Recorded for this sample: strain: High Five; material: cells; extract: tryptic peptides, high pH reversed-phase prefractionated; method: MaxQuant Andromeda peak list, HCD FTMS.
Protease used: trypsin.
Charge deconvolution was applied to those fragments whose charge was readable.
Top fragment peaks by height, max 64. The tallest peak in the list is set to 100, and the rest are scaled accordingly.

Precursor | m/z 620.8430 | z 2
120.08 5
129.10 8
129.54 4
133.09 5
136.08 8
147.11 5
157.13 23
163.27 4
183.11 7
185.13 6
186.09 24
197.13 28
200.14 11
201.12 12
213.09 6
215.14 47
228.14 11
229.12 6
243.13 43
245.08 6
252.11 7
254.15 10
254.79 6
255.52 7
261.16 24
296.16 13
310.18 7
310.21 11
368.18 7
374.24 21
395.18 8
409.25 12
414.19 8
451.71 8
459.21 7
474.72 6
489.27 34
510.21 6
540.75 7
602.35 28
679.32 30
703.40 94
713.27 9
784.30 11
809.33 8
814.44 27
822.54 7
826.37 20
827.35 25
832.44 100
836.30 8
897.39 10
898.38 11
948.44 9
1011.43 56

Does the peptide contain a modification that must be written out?
Yes, this peptide carries cyclisation to pyroglutamate on the N-terminus.

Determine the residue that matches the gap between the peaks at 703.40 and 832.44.
The separation is 129.04, consistent with glutamate (E) at residue mass 129.04.

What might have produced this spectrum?
[-17.0265]-QLALETIDLNK
Estimated confidence: 99%

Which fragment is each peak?
y1-H2O at 129.10 | y1 at 147.11 | internal LA-CO at 157.13 | internal LA at 185.13 | a2 at 197.13 | internal LN-CO at 200.14 | internal ID-CO at 201.12 | internal TI at 215.14 | internal LN at 228.14 | internal ID at 229.12 | internal LE at 243.13 | y2 at 261.16 | b3 at 296.16 | y3 at 374.24 | b4 at 409.25 | internal ETID at 459.21 | y4 at 489.27 | y5 at 602.35 | y6 at 703.40 | y7-H2O at 814.44 | y7 at 832.44

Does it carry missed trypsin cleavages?
None were missed.

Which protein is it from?
Splicing factor 3A subunit 2 (LOC118263834, A0A9R0CWV9, Spodoptera frugiperda), residues 32 to 42; the same sequence is also encoded elsewhere (other genes: 1).